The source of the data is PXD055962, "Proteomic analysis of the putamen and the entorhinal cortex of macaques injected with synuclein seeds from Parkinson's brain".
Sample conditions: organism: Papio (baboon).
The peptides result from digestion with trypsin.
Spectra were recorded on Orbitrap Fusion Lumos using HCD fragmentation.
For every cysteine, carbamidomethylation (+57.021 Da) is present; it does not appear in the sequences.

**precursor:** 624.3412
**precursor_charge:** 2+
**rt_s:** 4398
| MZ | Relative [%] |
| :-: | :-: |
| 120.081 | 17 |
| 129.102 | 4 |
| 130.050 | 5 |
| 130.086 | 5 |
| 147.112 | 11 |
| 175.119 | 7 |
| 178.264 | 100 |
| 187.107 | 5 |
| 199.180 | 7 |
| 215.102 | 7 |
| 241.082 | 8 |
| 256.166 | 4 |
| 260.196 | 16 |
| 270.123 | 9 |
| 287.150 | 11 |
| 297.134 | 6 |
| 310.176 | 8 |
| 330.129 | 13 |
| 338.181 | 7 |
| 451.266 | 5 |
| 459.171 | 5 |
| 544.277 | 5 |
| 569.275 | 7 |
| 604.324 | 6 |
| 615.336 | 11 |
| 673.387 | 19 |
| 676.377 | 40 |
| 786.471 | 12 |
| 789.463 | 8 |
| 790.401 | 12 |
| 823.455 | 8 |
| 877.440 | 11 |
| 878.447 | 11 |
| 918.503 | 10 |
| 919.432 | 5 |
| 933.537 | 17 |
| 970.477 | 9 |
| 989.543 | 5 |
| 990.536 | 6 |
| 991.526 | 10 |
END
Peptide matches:
* QWFINIADIK: very strong, 99%
Modified residues: none | Molecular formula: C60H90N14O15 | Calculated mass: 1246.6710 Da | Precursor mass error: -2.5 ppm | Intensity explained: 29% | Protein match: Isoleucine--tRNA ligase, mitochondrial (IARS2, A0A096NAX3) | Observed mass: 1246.668 Da
Ions assigned:
  120.08 immonium F
  129.10 y(1)-H2O
  130.09 y(1)-NH3
  147.11 y(1)
  260.20 y(2)
  287.15 a(2)
  297.13 b(2)-H2O
  615.34 parent-H2O++
  673.39 y(6)
  786.47 y(7)
  933.54 y(8)
  970.48 b(8)-H2O